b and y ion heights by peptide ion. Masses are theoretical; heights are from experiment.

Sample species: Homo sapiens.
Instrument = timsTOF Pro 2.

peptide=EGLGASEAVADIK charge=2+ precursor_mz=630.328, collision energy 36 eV
260.197, 833 (y2+) / 300.155, 692 (b3+) / 357.177, 647 (b4+) / 375.224, 794 (y3+) / 428.214, 659 (b5+) /
446.261, 563 (y4+) / 515.246, 429 (b6+) / 545.329, 397 (y5+) / 616.366, 544 (y6+) / 644.289, 378 (b7+) /
715.326, 64 (b8+) / 745.409, 365 (y7+) / 814.394, 314 (b9+) / 832.441, 999 (y8+) / 903.478, 577 (y9+) /
960.500, 749 (y10+)

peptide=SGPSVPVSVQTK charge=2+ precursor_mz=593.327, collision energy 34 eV
242.114, 110 (b3+) / 329.146, 288 (b4+) / 376.219, 223 (y3+) / 428.214, 190 (b5+) / 475.287, 170 (y4+) /
562.320, 240 (y5+) / 624.335, 113 (b7+) / 661.388, 149 (y6+) / 711.367, 132 (b8+) / 758.441, 999 (y7+) /
857.509, 310 (y8+) / 944.541, 77 (y9+) / 1041.594, 24 (y10+)

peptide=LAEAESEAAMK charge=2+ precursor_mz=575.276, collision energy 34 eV
278.153, 670 (y2+) / 314.171, 790 (b3+) / 349.190, 922 (y3+) / 385.208, 724 (b4+) / 420.228, 626 (y4+) /
514.251, 768 (b5+) / 549.270, 736 (y5+) / 636.302, 604 (y6+) / 765.345, 472 (y7+) / 836.382, 779 (y8+) /
965.424, 516 (y9+) / 1036.462, 999 (y10+)

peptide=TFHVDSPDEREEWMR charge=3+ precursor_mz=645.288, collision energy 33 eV
386.182, 285 (b3+) / 492.239, 302 (y3+) / 518.237, 208 (y7++) / 600.278, 314 (b5+) / 667.793, 461 (y10++) /
725.307, 999 (y11++) / 750.324, 37 (y5+) / 774.841, 277 (y12++) / 843.370, 314 (y13++) / 899.389, 179 (b8+)

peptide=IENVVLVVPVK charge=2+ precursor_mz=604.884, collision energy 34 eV
243.134, 541 (b2+) / 246.181, 414 (y2+) / 343.234, 559 (y3+) / 357.177, 999 (b3+) / 442.302, 251 (y4+) /
456.245, 286 (b4+) / 541.371, 202 (y5+) / 555.314, 224 (b5+) / 654.455, 317 (y6+) / 668.398, 158 (b6+) /
753.523, 489 (y7+) / 852.592, 132 (y8+) / 966.635, 444 (y9+) / 1095.677, 352 (y10+)

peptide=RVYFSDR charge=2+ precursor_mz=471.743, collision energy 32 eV
377.178, 946 (y3+) / 419.240, 855 (b3+) / 524.246, 539 (y4+) / 566.309, 749 (b4+) / 687.310, 880 (y5+) /
768.367, 592 (b6+) / 786.378, 999 (y6+)

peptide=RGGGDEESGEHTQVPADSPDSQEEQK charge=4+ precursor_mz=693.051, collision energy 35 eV
275.171, 557 (y2+) / 480.717, 549 (y8++) / 524.233, 557 (y9++) / 556.224, 606 (b11++) / 572.242, 279 (b6+) /
606.747, 999 (b12++) / 661.315, 164 (y5+) / 665.792, 679 (y12++) / 670.777, 442 (b13++) / 720.311, 860 (b14++) /
748.347, 385 (y6+) / 804.356, 393 (b16++) / 863.374, 328 (y7+) / 960.427, 532 (y8+) / 974.381, 82 (b10+) /
1047.459, 262 (y9+) / 1111.440, 426 (b11+) / 1162.486, 524 (y10+) / 1330.576, 270 (y12+)

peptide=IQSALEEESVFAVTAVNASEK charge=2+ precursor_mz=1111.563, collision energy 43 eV
242.150, 746 (b2+) / 363.187, 856 (y3+) / 400.219, 538 (b4+) / 434.225, 527 (y4+) / 513.303, 538 (b5+) /
548.267, 845 (y5+) / 642.346, 615 (b6+) / 647.336, 593 (y6+) / 718.373, 999 (y7+) / 771.388, 790 (b7+) /
819.421, 450 (y8+) / 900.431, 648 (b8+) / 918.489, 307 (y9+) / 987.463, 252 (b9+) / 989.526, 99 (y10+) /
1086.531, 198 (b10+) / 1136.595, 637 (y11+) / 1233.600, 296 (b11+) / 1235.663, 637 (y12+) / 1322.695, 768 (y13+) /
1403.705, 812 (b13+) / 1451.738, 220 (y14+)

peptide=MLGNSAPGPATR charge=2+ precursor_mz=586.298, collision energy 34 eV
245.132, 598 (b2+) / 444.257, 328 (y4+) / 501.278, 539 (y5+) / 574.265, 737 (b6+) / 598.331, 999 (y6+) /
669.368, 554 (y7+) / 756.400, 401 (y8+) / 870.443, 729 (y9+) / 896.429, 350 (b10+) / 927.464, 875 (y10+) /
1040.548, 335 (y11+)

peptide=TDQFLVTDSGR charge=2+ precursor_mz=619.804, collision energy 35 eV
217.082, 300 (b2+) / 319.172, 549 (y3+) / 345.140, 355 (b3+) / 434.199, 267 (y4+) / 492.209, 230 (b4+) /
535.247, 683 (y5+) / 605.293, 122 (b5+) / 634.315, 999 (y6+) / 704.361, 140 (b6+) / 747.400, 898 (y7+) /
894.468, 445 (y8+) / 920.436, 158 (b8+) / 1022.527, 80 (y9+)